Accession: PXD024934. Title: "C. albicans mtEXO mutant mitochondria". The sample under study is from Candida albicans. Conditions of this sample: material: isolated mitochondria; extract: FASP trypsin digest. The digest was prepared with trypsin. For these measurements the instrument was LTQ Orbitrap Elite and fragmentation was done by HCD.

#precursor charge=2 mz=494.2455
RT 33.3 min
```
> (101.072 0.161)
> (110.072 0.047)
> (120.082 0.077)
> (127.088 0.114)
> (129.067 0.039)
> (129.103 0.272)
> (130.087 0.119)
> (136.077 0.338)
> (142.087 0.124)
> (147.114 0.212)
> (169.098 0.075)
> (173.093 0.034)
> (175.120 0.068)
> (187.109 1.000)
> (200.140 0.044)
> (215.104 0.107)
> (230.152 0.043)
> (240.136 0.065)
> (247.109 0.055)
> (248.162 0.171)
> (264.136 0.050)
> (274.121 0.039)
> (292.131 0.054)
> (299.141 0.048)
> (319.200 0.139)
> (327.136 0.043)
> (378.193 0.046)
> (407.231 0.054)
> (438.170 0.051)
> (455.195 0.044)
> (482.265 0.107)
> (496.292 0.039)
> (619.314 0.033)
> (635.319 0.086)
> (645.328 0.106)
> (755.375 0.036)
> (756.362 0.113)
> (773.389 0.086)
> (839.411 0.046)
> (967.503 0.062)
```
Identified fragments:
  147.114 y1
  248.162 y2
  319.200 y3
  482.265 y4
  645.328 y5
  773.389 y6
  215.104 b2
  129.103 y1-H2O
  130.087 y1-NH3
  230.152 y2-H2O
  755.375 y6-H2O
  756.362 y6-NH3
  378.193 y6-H2O^2+
  187.109 a2
  173.093 internal AT
  264.136 internal QY-CO
  292.131 internal QY
  299.141 internal YY-CO
  327.136 internal YY
  455.195 internal QYY
  101.072 immonium Q
  136.077 immonium Y
Shortlist:
#1 DVQYYATK (almost certain)
Modifications: none
Monoisotopic mass: 986.4709 Da
Precursor error: +5.6 ppm
Cleavages seen: 6 of 7
From protein: DUF1748-domain-containing protein (CAALFM_C302270WA, A0A1D8PJE5)
Position in protein: 42-49